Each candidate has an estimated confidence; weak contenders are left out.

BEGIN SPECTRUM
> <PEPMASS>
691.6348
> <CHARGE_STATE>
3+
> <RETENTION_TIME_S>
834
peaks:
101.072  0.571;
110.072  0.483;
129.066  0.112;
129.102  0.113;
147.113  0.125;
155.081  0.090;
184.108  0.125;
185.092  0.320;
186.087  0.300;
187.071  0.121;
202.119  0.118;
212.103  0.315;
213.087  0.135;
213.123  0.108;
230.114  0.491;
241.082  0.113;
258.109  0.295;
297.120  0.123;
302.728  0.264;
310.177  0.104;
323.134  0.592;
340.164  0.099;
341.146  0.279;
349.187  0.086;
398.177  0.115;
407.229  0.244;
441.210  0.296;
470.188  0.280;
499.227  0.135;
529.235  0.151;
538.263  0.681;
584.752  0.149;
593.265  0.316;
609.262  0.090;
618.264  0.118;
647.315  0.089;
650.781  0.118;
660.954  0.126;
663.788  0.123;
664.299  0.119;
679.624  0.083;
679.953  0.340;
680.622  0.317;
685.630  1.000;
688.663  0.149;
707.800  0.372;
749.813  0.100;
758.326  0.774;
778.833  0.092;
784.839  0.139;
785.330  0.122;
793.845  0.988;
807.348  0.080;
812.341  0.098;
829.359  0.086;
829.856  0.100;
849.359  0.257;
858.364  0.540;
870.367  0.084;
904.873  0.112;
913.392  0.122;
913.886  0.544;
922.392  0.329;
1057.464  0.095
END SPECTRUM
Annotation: 398.18 is y4 | 499.23 is y5 +T | 1057.46 is y10 | 529.24 is y10++ | 593.27 is y11++ +Q | 650.78 is y12++ +D | 707.80 is y13++ +N | 758.33 is y14++ +T | 793.85 is y15++ +A | 858.36 is y16++ +E | 922.39 is y17++ +Q | 230.11 is b2 +QT | 186.09 is y2-H2O | 187.07 is y2-NH3 | 584.75 is y11-NH3++ | 749.81 is y14-NH3++ | 784.84 is y15-H2O++ | 785.33 is y15-NH3++ | 849.36 is y16-H2O++ | 913.39 is y17-H2O++ | 913.89 is y17-NH3++ | 212.10 is b2-H2O | 213.09 is b2-NH3 | 340.16 is b3-H2O | 341.15 is b3-NH3 | 470.19 is b4-NH3 | 870.37 is b8-H2O | 663.79 is b12-H2O++ | 778.83 is b14-H2O++ | 829.36 is b15-H2O++ | 829.86 is b15-NH3++ | 101.07 is a1 | 202.12 is a2 | 685.63 is precursor-H2O+++ | 258.11 is QE internal | 110.07 is imm. H
Likeliest peptide: QTQEATNDQN[Deamidated]RGTETHGQG (prob. 95%)
Chemical formula: C79H125N29O37; Error: +1.7 ppm; Explained intensity: 66%; Cleavages seen: 10 of 18; From protein: Cornulin (CRNN, Q9UBG3); Location: 256-274; Organism: Homo sapiens; Precursor neutral mass: 2071.883 Da

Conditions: Origin (species): Homo sapiens. Conditions of this sample: material: saliva; clinical group: healthy; fraction: 8. The spectra were recorded with HCD fragmentation.